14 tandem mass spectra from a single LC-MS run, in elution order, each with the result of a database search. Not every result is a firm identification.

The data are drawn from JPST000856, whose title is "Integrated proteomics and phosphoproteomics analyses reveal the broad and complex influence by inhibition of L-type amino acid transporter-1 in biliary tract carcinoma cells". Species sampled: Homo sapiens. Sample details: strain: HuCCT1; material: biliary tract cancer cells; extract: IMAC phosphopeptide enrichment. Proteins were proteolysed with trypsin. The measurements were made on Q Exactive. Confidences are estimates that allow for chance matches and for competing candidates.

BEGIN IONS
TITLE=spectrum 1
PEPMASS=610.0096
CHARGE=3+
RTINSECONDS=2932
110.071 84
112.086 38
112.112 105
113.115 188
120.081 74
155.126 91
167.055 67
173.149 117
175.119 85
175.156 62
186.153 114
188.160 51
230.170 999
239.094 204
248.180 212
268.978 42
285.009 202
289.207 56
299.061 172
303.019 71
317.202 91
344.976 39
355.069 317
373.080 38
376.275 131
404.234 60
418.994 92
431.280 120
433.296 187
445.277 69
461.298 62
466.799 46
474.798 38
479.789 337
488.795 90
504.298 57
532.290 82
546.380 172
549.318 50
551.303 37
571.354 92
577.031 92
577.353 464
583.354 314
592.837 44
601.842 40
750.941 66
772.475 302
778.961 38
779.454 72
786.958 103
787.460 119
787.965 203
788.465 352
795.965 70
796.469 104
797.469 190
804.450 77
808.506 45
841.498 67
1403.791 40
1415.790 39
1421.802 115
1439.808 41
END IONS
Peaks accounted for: 376.275 [y1 +K[TMT6plex]]; 433.296 [y2 +G]; 546.380 [y3 +L]; 772.475 [y5 +PE]; 317.202 [b1 +[TMT6plex]-S]; 404.234 [b2 +S]; 532.290 [b3 +Q]; 445.277 [b4 2+ +K[TMT6plex]]; 841.498 [y6-H3PO4]; 479.789 [b5-H3PO4 2+]; 592.837 [b7-H3PO4 2+]; 289.207 [a1]; 504.298 [a3]; 577.353 [prec-H3PO4 3+]; 230.170 [whole tag]
Top candidate: [TMT6plex]-SSQK[TMT6plex]S[Phospho]PELGK[TMT6plex]
Assignment confidence: 99%
Modified residues: a TMT 6/10/11-plex tag on the N-terminus, a TMT 6/10/11-plex tag on K4, phosphorylation on S5 and a TMT 6/10/11-plex tag on K10
Error: -2.3 ppm
Source protein: Zinc finger protein 629 (ZNF629, Q9UEG4)
Location: 741-750
Taxon: Homo sapiens
Neutral mass: 1827.007 Da

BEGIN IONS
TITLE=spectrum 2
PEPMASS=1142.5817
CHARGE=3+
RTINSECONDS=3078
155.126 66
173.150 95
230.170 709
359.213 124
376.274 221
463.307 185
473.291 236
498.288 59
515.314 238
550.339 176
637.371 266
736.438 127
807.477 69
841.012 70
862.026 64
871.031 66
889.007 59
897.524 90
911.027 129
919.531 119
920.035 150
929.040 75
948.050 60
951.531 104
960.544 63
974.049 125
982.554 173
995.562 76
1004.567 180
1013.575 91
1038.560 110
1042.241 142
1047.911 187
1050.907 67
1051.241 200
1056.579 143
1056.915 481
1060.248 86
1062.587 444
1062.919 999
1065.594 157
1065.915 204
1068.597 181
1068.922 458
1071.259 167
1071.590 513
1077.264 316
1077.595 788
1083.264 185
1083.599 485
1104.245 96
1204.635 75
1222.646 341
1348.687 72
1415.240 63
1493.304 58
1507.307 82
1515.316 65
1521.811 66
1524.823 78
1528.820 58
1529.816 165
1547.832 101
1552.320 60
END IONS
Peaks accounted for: 376.274 [y1 +K[TMT6plex]]; 463.307 [y2 +S]; 550.339 [y3 +S]; 637.371 [y4 +S]; 736.438 [y5 +V]; 807.477 [y6 +A]; 951.531 [y8 +GS]; 1038.560 [y9 +S]; 1222.646 [y11 +PS]; 359.213 [b1 +[TMT6plex]-E]; 515.314 [b2 +R]; 1204.635 [y11-H2O]; 498.288 [b2-NH3]; 862.026 [b11-H3PO4 2+]; 919.531 [b12-H3PO4 2+]; 230.170 [whole tag]; 920.035 [b12-H3PO4 2+ isotope]
Top candidate: [TMT6plex]-ERPVQS[Phospho]LK[TMT6plex]TSRDTS[Phospho]PSSGSAVSSSK[TMT6plex]
Assignment confidence: 35%
Lower-ranked matches: [TMT6plex]-ERPVQSLK[TMT6plex]T[Phospho]SRDTS[Phospho]PSSGSAVSSSK[TMT6plex] (confidence 15%); [TMT6plex]-ERPVQSLK[TMT6plex]TS[Phospho]RDTS[Phospho]PSSGSAVSSSK[TMT6plex] (confidence 15%); [TMT6plex]-ERPVQS[Phospho]LK[TMT6plex]TSRDTSPS[Phospho]SGSAVSSSK[TMT6plex] (confidence 10%); another sequence or form (confidence 25%)
The peaks do not settle the modification site.
Neutral mass: 3424.723 Da

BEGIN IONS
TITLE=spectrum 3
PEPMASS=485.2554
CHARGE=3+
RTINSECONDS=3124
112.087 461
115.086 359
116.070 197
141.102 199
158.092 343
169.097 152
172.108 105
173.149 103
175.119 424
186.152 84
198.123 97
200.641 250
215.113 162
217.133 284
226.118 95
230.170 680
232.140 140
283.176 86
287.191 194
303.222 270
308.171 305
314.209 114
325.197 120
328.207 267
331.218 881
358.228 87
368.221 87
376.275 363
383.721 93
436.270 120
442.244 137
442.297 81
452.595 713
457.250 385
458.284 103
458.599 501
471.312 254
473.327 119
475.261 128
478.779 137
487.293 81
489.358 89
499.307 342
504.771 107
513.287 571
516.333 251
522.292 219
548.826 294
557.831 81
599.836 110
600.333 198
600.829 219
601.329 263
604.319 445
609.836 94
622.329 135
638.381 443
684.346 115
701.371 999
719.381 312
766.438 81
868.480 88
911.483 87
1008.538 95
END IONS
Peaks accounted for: 175.119 [y1 +R]; 232.140 [y2 +G]; 331.218 [b1 +[TMT6plex]-T]; 499.307 [b3 +PA]; 328.207 [b4 2+ +R]; 478.779 [b7 2+ +PFG]; 158.092 [y1-NH3]; 215.113 [y2-NH3]; 457.250 [y5-H3PO4]; 604.319 [y6-H3PO4]; 701.371 [y7-H3PO4]; 638.381 [b4-NH3]; 368.221 [b5-NH3 2+]; 513.287 [b8-H3PO4 2+]; 303.222 [a1]; 471.312 [a3]; 452.595 [prec-H3PO4 3+]; 141.102 [internal-PA-CO]; 169.097 [internal-PA]; 325.197 [internal-PAR]; 112.087 [imm(R-NH3)]; 230.170 [whole tag]
Top candidate: [TMT6plex]-TPARPFGS[Phospho]VGR
Assignment confidence: 99%
Modified residues: a TMT 6/10/11-plex tag on the N-terminus and phosphorylation on S8
Error: +0.1 ppm
Source protein: Centrosomal protein of 170 kDa protein B (CEP170B, Q9Y4F5)
Location: 485-495
Taxon: Homo sapiens
Neutral mass: 1452.744 Da

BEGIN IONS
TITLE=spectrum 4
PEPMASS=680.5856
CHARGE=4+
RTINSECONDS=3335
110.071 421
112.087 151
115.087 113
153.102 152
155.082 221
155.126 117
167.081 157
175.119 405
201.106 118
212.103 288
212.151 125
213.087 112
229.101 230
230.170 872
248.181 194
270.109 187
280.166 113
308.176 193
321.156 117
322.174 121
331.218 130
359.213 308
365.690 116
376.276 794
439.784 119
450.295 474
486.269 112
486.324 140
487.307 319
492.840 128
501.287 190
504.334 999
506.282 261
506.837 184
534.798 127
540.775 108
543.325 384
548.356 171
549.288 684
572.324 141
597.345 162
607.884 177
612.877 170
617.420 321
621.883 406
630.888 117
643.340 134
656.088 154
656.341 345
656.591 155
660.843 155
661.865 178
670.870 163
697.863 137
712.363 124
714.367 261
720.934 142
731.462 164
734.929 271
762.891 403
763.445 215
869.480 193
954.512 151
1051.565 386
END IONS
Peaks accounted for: 175.119 [y1 +R]; 543.325 [y5]; 486.269 [y9 2+]; 534.798 [y10 2+ +P]; 714.367 [y13 2+ +PMM]; 762.891 [y14 2+ +P]; 359.213 [b1 +[TMT6plex]-E]; 506.282 [b2 +F]; 643.340 [b3 +H]; 322.174 [b3 2+]; 365.690 [b4 2+ +S]; 954.512 [y9-NH3]; 1051.565 [y10-NH3]; 712.363 [b4-H2O]; 549.288 [b8-H3PO4 2+]; 331.218 [a1]; 656.088 [prec-H3PO4 4+]; 110.071 [imm(H)]; 112.087 [imm(R-NH3)]; 230.170 [whole tag]; 656.341 [prec-H3PO4 4+ isotope]; 656.591 [prec-H3PO4 4+ 2nd isotope]
Top candidate: [TMT6plex]-EFHSAGRT[Phospho]PPMMPGSQRPLSAR
Assignment confidence: 90%
Modified residues: a TMT 6/10/11-plex tag on the N-terminus and phosphorylation on T8
Error: +1.7 ppm
Source protein: Erbin (ERBIN, Q96RT1)
Location: 1109-1130
Taxon: Homo sapiens
Neutral mass: 2718.313 Da

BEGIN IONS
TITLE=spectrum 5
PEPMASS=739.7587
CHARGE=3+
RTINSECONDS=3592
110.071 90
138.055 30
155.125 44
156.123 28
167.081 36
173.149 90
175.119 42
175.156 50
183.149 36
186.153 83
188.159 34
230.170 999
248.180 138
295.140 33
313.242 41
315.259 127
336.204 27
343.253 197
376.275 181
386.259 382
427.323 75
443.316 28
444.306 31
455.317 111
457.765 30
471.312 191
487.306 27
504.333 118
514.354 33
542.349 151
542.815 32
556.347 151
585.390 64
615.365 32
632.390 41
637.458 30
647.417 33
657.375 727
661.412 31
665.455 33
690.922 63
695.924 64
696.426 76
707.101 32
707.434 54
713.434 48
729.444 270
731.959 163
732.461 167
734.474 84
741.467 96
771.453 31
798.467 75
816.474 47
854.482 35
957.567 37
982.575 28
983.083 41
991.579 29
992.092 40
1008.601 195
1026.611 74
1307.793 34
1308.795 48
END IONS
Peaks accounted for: 376.275 [y1 +K[TMT6plex]]; 504.333 [y2 +Q]; 632.390 [y3 +Q]; 729.444 [y4 +P]; 343.253 [b1 +[TMT6plex]-L]; 471.312 [b2 +Q]; 542.349 [b3 +A]; 657.375 [b4 +D]; 556.347 [b6 2+ +PK[TMT6plex]]; 661.412 [b8 2+ +PI]; 487.306 [y2-NH3]; 615.365 [y3-NH3]; 798.467 [y5-H3PO4]; 1008.601 [y7-H3PO4]; 731.959 [y9-H3PO4 2+]; 695.924 [b9-H3PO4 2+]; 315.259 [a1]; 443.316 [a2]; 514.354 [a3]; 707.101 [prec-H3PO4 3+]; 427.323 [internal-PK[TMT6plex]-CO]; 455.317 [internal-PK[TMT6plex]]; 665.455 [internal-PK[TMT6plex]PI]; 230.170 [whole tag]; 696.426 [b9-H3PO4 2+ isotope]; 707.434 [prec-H3PO4 3+ isotope]; 732.461 [y9-H3PO4 2+ isotope]
Top candidate: [TMT6plex]-LQADPK[TMT6plex]PIS[Phospho]PQQK[TMT6plex]
Assignment confidence: 99%
Modified residues: a TMT 6/10/11-plex tag on the N-terminus, a TMT 6/10/11-plex tag on K6, phosphorylation on S9 and a TMT 6/10/11-plex tag on K13
Error: +0.2 ppm
Source protein: Protein cordon-bleu (COBL, O75128)
Location: 807-819
Taxon: Homo sapiens
Neutral mass: 2216.254 Da

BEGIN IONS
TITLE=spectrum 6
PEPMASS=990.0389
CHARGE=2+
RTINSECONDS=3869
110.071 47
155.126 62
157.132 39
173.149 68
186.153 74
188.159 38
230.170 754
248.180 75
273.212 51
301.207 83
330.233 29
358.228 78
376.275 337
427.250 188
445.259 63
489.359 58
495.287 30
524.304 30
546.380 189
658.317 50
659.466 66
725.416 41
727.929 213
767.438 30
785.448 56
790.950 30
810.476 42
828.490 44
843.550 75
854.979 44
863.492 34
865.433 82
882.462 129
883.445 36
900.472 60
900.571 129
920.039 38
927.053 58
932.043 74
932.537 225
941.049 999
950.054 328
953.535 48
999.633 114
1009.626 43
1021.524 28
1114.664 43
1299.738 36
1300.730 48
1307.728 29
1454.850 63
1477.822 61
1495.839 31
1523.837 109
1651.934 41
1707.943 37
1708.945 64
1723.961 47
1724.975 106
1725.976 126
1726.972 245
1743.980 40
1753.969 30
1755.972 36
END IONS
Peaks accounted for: 376.275 [y1 +K[TMT6plex]]; 489.359 [y2 +L]; 546.380 [y3 +G]; 659.466 [y4 +L]; 843.550 [y6 +PS]; 900.571 [y7 +G]; 999.633 [y8 +V]; 1114.664 [y9 +D]; 1454.850 [y12 +PSR]; 727.929 [y12 2+]; 301.207 [b1 +[TMT6plex]-A]; 358.228 [b2 +G]; 790.950 [y14-H3PO4 2+]; 427.250 [b3-H3PO4]; 524.304 [b4-H3PO4]; 767.438 [b6-H3PO4]; 882.462 [b7-H3PO4]; 273.212 [a1]; 330.233 [a2]; 941.049 [prec-H3PO4 2+]; 230.170 [whole tag]
Top candidate: [TMT6plex]-AGS[Phospho]PSRDVGPSLGLK[TMT6plex]
Assignment confidence: 99%
Modified residues: a TMT 6/10/11-plex tag on the N-terminus, phosphorylation on S3 and a TMT 6/10/11-plex tag on K15
Error: -1.1 ppm
Source protein: Partitioning defective 3 homolog (PARD3, Q8TEW0)
Location: 871-885
Taxon: Homo sapiens
Neutral mass: 1978.063 Da

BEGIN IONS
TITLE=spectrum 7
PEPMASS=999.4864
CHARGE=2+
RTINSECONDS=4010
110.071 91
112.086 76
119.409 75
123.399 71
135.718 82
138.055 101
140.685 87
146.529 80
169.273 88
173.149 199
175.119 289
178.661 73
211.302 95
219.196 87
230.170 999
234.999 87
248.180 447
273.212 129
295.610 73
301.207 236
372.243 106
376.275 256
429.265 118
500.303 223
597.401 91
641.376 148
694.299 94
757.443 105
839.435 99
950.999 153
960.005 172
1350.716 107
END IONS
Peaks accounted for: 175.119 [y1 +R]; 641.376 [y6]; 301.207 [b1 +[TMT6plex]-A]; 372.243 [b2 +A]; 429.265 [b3 +G]; 500.303 [b4 +A]; 757.443 [b7 +LGS]; 273.212 [a1]; 112.086 [imm(R-NH3)]; 230.170 [whole tag]
Top candidate: [TMT6plex]-AAGALGSAS[Phospho]SGSMPNLAAR
Assignment confidence: 35%
Lower-ranked matches: [TMT6plex]-AAGALGSASS[Phospho]GSMPNLAAR (confidence 25%); [TMT6plex]-AAGALGSASSGS[Phospho]MPNLAAR (confidence 20%); [TMT6plex]-AAGALGS[Phospho]ASSGSMPNLAAR (confidence 5%)
The peaks do not settle the modification site.
Source protein: FERM domain-containing protein 4A (FRMD4A, Q9P2Q2)
Location: 789-807
Taxon: Homo sapiens
Neutral mass: 1996.958 Da

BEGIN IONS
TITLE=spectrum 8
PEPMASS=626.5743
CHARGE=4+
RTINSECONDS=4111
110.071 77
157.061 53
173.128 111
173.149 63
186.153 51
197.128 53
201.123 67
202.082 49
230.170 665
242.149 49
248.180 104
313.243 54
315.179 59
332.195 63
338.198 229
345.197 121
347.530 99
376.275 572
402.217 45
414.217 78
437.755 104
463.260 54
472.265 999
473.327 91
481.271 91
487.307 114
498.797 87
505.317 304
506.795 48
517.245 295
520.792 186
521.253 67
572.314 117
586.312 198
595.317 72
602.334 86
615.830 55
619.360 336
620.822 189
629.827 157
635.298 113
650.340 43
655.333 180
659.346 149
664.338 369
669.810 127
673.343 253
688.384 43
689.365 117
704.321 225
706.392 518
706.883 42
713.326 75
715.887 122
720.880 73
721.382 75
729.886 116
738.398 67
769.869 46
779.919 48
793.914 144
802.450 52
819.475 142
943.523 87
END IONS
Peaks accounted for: 376.275 [y1 +K[TMT6plex]]; 505.317 [y2 +E]; 619.360 [y3 +N]; 706.392 [y4 +S]; 819.475 [y5 +I]; 345.197 [b1 +[TMT6plex]-D]; 402.217 [b2 +G]; 517.245 [b3 +D]; 437.755 [b4 2+ +K[TMT6plex]]; 521.253 [b5 2+ +S[Phospho]]; 635.298 [b7 2+ +PM]; 487.307 [y2-H2O]; 602.334 [y3-NH3]; 688.384 [y4-H2O]; 689.365 [y4-NH3]; 802.450 [y5-NH3]; 943.523 [b5-H3PO4]; 472.265 [b5-H3PO4 2+]; 520.792 [b6-H3PO4 2+]; 586.312 [b7-H3PO4 2+]; 629.827 [b8-H3PO4 2+]; 669.810 [b8-H2O 2+]; 673.343 [b9-H3PO4 2+]; 713.326 [b9-H2O 2+]; 729.886 [b10-H3PO4 2+]; 769.869 [b10-H2O 2+]; 793.914 [b11-H3PO4 2+]; 173.128 [internal-SL-CO]; 201.123 [internal-SL]; 202.082 [internal-SN]; 242.149 [internal-LQ]; 230.170 [whole tag]
Top candidate: [TMT6plex]-DGDK[TMT6plex]S[Phospho]PMSSLQISNEK[TMT6plex]
Assignment confidence: 99%
Modified residues: a TMT 6/10/11-plex tag on the N-terminus, a TMT 6/10/11-plex tag on K4, phosphorylation on S5 and a TMT 6/10/11-plex tag on K16
Error: +1.4 ppm
Source protein: Death domain-associated protein 6 (DAXX, Q9UER7)
Location: 491-506
Taxon: Homo sapiens
Neutral mass: 2502.268 Da

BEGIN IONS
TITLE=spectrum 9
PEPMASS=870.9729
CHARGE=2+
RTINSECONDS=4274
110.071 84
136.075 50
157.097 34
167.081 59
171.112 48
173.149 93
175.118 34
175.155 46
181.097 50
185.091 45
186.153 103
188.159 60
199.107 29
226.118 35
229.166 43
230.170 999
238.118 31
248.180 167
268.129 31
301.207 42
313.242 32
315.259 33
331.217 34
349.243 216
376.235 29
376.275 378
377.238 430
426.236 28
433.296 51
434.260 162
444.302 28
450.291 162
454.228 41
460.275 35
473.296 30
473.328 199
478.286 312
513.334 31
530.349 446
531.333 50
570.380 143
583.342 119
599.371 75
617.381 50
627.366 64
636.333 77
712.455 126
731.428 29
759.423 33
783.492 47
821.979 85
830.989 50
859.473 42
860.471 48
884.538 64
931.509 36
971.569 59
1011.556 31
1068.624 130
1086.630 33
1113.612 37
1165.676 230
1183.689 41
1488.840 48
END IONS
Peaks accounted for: 376.275 [y1 +K[TMT6plex]]; 433.296 [y2 +G]; 530.349 [y3 +P]; 377.238 [b1 +[TMT6plex]-F]; 478.286 [b2 +T]; 759.423 [b5 +PPS]; 860.471 [b6 +T]; 931.509 [b7 +A]; 599.371 [y4-H3PO4]; 712.455 [y5-H3PO4]; 783.492 [y6-H3PO4]; 884.538 [y7-H3PO4]; 971.569 [y8-H3PO4]; 1068.624 [y9-H3PO4]; 1165.676 [y10-H3PO4]; 583.342 [y10-H3PO4 2+]; 460.275 [b2-H2O]; 1113.612 [b9-H3PO4]; 349.243 [a1]; 450.291 [a2]; 731.428 [a5]; 821.979 [prec-H3PO4 2+]; 157.097 [internal-PS-CO]; 167.081 [internal-PS-H2O]; 171.112 [internal-TP-CO]; 181.097 [internal-TP-H2O]; 185.091 [internal-PS]; 199.107 [internal-TP]; 454.228 [internal-PPSTA]; 230.170 [whole tag]
Top candidate: [TMT6plex]-FTPPSTALS[Phospho]PGK[TMT6plex]
Assignment confidence: 99%
Modified residues: a TMT 6/10/11-plex tag on the N-terminus, phosphorylation on S9 and a TMT 6/10/11-plex tag on K12
Error: +2.7 ppm
Source protein: Runt-related transcription factor 1 (RUNX1, Q01196)
Location: 13-24
Taxon: Homo sapiens
Neutral mass: 1739.931 Da

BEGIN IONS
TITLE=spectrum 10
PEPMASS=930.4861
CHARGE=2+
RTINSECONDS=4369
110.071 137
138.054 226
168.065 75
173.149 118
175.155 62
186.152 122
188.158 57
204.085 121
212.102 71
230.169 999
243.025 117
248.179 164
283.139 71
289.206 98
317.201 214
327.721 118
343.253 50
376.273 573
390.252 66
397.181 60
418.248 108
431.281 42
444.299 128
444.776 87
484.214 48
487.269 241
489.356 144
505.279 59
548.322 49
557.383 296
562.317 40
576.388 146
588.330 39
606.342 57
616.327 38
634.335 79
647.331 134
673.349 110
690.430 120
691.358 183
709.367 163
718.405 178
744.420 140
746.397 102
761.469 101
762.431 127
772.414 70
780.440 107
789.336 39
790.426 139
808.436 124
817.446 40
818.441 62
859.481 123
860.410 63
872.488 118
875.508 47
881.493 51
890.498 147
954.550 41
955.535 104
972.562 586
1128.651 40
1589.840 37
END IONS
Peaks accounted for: 376.273 [y1 +K[TMT6plex]]; 489.356 [y2 +I]; 576.388 [y3 +S]; 690.430 [y4 +N]; 761.469 [y5 +A]; 875.508 [y6 +N]; 972.562 [y7 +P]; 1128.651 [y9 +GV]; 317.201 [b1 +[TMT6plex]-S]; 418.248 [b2 +T]; 789.336 [b5 +S[Phospho]FG]; 954.550 [y7-H2O]; 955.535 [y7-NH3]; 487.269 [b3-H3PO4]; 634.335 [b4-H3PO4]; 691.358 [b5-H3PO4]; 790.426 [b6-H3PO4]; 289.206 [a1]; 390.252 [a2]; 881.493 [prec-H3PO4 2+]; 283.139 [internal-PNA]; 397.181 [internal-PNAN]; 484.214 [internal-PNANS]; 230.169 [whole tag]
Top candidate: [TMT6plex]-STS[Phospho]FGVPNANSIK[TMT6plex]
Assignment confidence: 98%
Modified residues: a TMT 6/10/11-plex tag on the N-terminus, phosphorylation on S3 and a TMT 6/10/11-plex tag on K13
Error: -1.0 ppm
Source protein: Smoothelin (SMTN, P53814)
Location: 790-802
Taxon: Homo sapiens
Neutral mass: 1858.958 Da

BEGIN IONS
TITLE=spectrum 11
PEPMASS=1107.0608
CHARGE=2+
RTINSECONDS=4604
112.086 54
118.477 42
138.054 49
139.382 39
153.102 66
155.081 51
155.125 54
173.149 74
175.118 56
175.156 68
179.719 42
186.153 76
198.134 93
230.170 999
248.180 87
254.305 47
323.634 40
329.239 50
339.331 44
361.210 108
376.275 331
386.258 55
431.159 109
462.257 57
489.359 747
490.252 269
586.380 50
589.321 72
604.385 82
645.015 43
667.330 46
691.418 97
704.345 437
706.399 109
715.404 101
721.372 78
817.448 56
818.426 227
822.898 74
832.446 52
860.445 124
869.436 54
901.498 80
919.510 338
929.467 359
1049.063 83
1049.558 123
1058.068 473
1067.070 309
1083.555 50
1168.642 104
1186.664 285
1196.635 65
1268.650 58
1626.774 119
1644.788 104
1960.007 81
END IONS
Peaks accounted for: 376.275 [y1 +K[TMT6plex]]; 489.359 [y2 +L]; 604.385 [y3 +D]; 691.418 [y4 +S]; 919.510 [y6 +PM]; 1186.664 [y9 +PGL]; 361.210 [b1 +[TMT6plex]-M]; 490.252 [b2 +E]; 589.321 [b3 +V]; 704.345 [b4 +D]; 860.445 [b5 +R]; 586.380 [y3-H2O]; 901.498 [y6-H2O]; 706.399 [y11-H3PO4 2+]; 929.467 [b6-H3PO4]; 1196.635 [b9-H3PO4]; 1626.774 [b13-H3PO4]; 462.257 [a2]; 1058.068 [prec-H3PO4 2+]; 155.081 [internal-PG]; 431.159 [internal-PMSD]; 112.086 [imm(R-NH3)]; 230.170 [whole tag]
Top candidate: [TMT6plex]-MEVDRS[Phospho]PGLPMSDLK[TMT6plex]
Assignment confidence: 99%
Modified residues: a TMT 6/10/11-plex tag on the N-terminus, phosphorylation on S6 and a TMT 6/10/11-plex tag on K15
Error: +1.4 ppm
Source protein: Myosin phosphatase Rho-interacting protein (MPRIP, Q6WCQ1)
Location: 614-628
Taxon: Homo sapiens
Neutral mass: 2212.107 Da

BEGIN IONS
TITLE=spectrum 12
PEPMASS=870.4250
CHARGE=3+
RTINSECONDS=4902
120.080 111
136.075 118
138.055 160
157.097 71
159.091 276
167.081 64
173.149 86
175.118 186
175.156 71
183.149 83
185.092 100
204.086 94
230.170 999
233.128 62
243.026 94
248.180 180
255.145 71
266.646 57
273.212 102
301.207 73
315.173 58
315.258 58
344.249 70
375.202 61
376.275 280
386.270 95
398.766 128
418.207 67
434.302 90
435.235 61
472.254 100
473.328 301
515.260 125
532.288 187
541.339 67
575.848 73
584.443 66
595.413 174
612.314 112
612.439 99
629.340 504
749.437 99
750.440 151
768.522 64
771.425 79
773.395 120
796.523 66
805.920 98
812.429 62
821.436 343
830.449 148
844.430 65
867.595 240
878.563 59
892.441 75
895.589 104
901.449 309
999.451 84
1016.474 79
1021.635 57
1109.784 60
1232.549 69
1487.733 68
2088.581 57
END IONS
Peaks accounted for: 175.118 [y1 +R]; 435.235 [y3 +PY]; 532.288 [y4 +P]; 266.646 [y4 2+]; 629.340 [y5 +P]; 315.173 [y5 2+]; 773.395 [y7 +GS]; 844.430 [y8 +A]; 901.449 [y9 +G]; 1016.474 [y10 +D]; 1232.549 [y12 +SE]; 386.270 [b1 +[TMT6plex]-R]; 612.439 [b3 +LL]; 796.523 [b5 +PS]; 398.766 [b5 2+]; 895.589 [b6 +V]; 541.339 [b7 2+ +W]; 418.207 [y3-NH3]; 515.260 [y4-NH3]; 612.314 [y5-NH3]; 999.451 [y10-NH3]; 595.413 [b3-NH3]; 878.563 [b6-NH3]; 575.848 [b8-H3PO4 2+]; 805.920 [b12-H3PO4 2+]; 584.443 [a3]; 867.595 [a6]; 157.097 [internal-PS-CO]; 167.081 [internal-PS-H2O]; 185.092 [internal-PS]; 136.075 [imm(Y)]; 159.091 [imm(W)]; 230.170 [whole tag]
Top candidate: [TMT6plex]-RLLPSVWS[Phospho]ESEDGAGSPPPYR
Assignment confidence: 99%
Modified residues: a TMT 6/10/11-plex tag on the N-terminus and phosphorylation on S8
Error: +0.2 ppm
Source protein: Methyl-CpG-binding domain protein 1 (MBD1, Q9UIS9)
Location: 384-404
Taxon: Homo sapiens
Neutral mass: 2608.253 Da

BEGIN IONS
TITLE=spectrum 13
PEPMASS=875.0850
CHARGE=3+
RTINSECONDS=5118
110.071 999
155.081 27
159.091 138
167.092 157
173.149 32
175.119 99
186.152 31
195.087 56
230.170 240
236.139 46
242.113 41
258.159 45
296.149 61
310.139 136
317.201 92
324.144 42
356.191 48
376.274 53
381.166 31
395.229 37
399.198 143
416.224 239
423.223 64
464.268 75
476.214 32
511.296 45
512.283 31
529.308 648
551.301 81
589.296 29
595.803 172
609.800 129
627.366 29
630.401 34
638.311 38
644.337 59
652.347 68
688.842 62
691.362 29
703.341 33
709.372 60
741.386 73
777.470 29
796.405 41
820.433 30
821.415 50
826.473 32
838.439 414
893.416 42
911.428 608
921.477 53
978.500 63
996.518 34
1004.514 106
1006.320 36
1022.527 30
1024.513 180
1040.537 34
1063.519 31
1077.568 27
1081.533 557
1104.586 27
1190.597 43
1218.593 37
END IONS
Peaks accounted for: 175.119 [y1 +R]; 416.224 [y4 +PGS]; 529.308 [y5 +I]; 644.337 [y6 +D]; 741.386 [y7 +P]; 838.439 [y8 +P]; 317.201 [b1 +[TMT6plex]-S]; 464.268 [b2 +F]; 551.301 [b3 +S]; 652.347 [b4 +T]; 709.372 [b5 +G]; 796.405 [b6 +S]; 911.428 [b7 +D]; 1024.513 [b8 +L]; 1081.533 [b9 +G]; 1218.593 [b10 +H]; 609.800 [b10 2+]; 399.198 [y4-NH3]; 511.296 [y5-H2O]; 512.283 [y5-NH3]; 820.433 [y8-H2O]; 821.415 [y8-NH3]; 921.477 [y9-H3PO4]; 1022.527 [y10-H3PO4]; 691.362 [b5-H2O]; 1063.519 [b9-H2O]; 996.518 [a8]; 1190.597 [a10]; 155.081 [internal-PG]; 167.092 [internal-GH-CO]; 195.087 [internal-GH]; 242.113 [internal-PGS]; 296.149 [internal-HW-CO]; 310.139 [internal-PPD]; 324.144 [internal-HW]; 381.166 [internal-GHW]; 423.223 [internal-PPDI]; 110.071 [imm(H)]; 159.091 [imm(W)]; 230.170 [whole tag]
Top candidate: [TMT6plex]-SFSTGSDLGHWVTT[Phospho]PPDIPGSR
Assignment confidence: 95%
Lower-ranked matches: [TMT6plex]-SFSTGSDLGHWVT[Phospho]TPPDIPGSR (confidence 5%)
The peaks do not settle the modification site.
Modified residues: a TMT 6/10/11-plex tag on the N-terminus and phosphorylation on T14
Error: +0.5 ppm
Source protein: Mitochondrial outer membrane protein SLC25A46 (SLC25A46, Q96AG3)
Location: 32-53
Taxon: Homo sapiens
Neutral mass: 2622.233 Da

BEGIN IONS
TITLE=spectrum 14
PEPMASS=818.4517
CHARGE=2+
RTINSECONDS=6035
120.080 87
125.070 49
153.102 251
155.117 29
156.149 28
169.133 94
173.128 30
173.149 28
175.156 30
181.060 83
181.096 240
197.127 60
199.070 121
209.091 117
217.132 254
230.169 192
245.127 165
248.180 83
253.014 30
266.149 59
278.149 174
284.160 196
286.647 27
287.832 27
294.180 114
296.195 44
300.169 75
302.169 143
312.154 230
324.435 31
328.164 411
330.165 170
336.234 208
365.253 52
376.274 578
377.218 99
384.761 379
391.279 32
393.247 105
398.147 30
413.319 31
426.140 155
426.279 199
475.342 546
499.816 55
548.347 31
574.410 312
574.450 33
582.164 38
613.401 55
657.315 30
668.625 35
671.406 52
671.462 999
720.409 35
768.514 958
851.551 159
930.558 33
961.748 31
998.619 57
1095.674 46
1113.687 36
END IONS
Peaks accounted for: 376.274 [y1 +K[TMT6plex]]; 475.342 [y2 +V]; 574.410 [y3 +V]; 671.462 [y4 +P]; 768.514 [y5 +P]; 330.165 [b3 +[Acetyl]-SSI]; 851.551 [y6-H3PO4]; 426.279 [y6-H3PO4 2+]; 998.619 [y7-H3PO4]; 499.816 [y7-H3PO4 2+]; 1095.674 [y8-H3PO4]; 199.070 [b2-H2O]; 312.154 [b3-H2O]; 302.169 [a3]; 169.133 [internal-PV-CO]; 197.127 [internal-PV]; 217.132 [internal-PF-CO]; 245.127 [internal-PF]; 294.180 [internal-PPV]; 296.195 [internal-PVV]; 393.247 [internal-PPVV]; 426.140 [internal-PFT[Phospho]]; 120.080 [imm(F)]; 230.169 [whole tag]
Top candidate: [Acetyl]-SSILPFT[Phospho]PPVVK[TMT6plex]
Assignment confidence: 99%
Modified residues: acetylation on the N-terminus, phosphorylation on T7 and a TMT 6/10/11-plex tag on K12
Error: +0.1 ppm
Source protein: Mothers against decapentaplegic homolog 2 (SMAD2, Q15796)
Location: 2-13
Taxon: Homo sapiens
Neutral mass: 1634.889 Da